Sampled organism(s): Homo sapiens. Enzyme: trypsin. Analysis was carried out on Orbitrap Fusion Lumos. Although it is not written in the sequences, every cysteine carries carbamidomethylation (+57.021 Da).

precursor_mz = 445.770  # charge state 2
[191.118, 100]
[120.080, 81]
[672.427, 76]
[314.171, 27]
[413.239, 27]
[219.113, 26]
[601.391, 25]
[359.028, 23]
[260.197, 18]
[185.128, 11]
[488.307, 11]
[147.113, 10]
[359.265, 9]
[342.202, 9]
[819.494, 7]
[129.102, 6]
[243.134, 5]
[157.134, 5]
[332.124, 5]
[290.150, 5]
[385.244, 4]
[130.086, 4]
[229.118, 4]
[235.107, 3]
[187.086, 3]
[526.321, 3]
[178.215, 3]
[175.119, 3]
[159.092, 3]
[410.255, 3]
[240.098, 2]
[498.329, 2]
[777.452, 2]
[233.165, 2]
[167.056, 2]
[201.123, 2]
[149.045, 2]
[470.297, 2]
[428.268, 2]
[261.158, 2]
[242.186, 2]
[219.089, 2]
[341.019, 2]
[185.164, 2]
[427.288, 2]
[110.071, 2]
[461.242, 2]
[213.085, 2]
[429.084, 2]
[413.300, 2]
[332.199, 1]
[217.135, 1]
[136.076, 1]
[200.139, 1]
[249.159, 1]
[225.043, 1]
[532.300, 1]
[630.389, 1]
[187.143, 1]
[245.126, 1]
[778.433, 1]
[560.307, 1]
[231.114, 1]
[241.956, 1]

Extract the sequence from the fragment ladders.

A neutral mass of 889.525 Da follows from the precursor at m/z 445.770 with charge 2+.

Take water plus a proton (19.018) as the start and read the y series from the C-terminus:
y1 147.113: +128.095 = K
y2 260.197: +113.084 = L/I
y3 359.265: +99.068 = V
y4 488.307: +129.042 = E
y5 601.391: +113.084 = L/I
y6 672.427: +71.036 = A
y7 819.494: +147.067 = F
Beyond the last y ion, up to the whole peptide (MH+): 71.04 = A

b ions in order from the N-terminus, measured from a proton (1.007):
b2 219.113: +218.106 = a mass that would fit A + F
b3 290.150: +71.037 = A

Matched peptide: AFALEVIK. Calculated mass: 889.527 Da. Caveat: nothing in these steps tells L from I.

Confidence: 99%
Annotated peaks:
mz,ion
147.113,y1
260.197,y2
359.265,y3
488.307,y4
601.391,y5
672.427,y6
819.494,y7
410.255,y7²⁺
219.113,b2
290.150,b3
129.102,y1-H2O
130.086,y1-NH3
242.186,y2-H2O
470.297,y4-H2O
191.118,a2
157.134,internal-AL-CO
185.128,internal-AL
201.123,internal-EV-CO
229.118,internal-EV
243.134,internal-LE
314.171,internal-ALE
332.199,internal-FAL
342.202,internal-LEV
413.239,internal-ALEV
461.242,internal-FALE
120.080,imm. F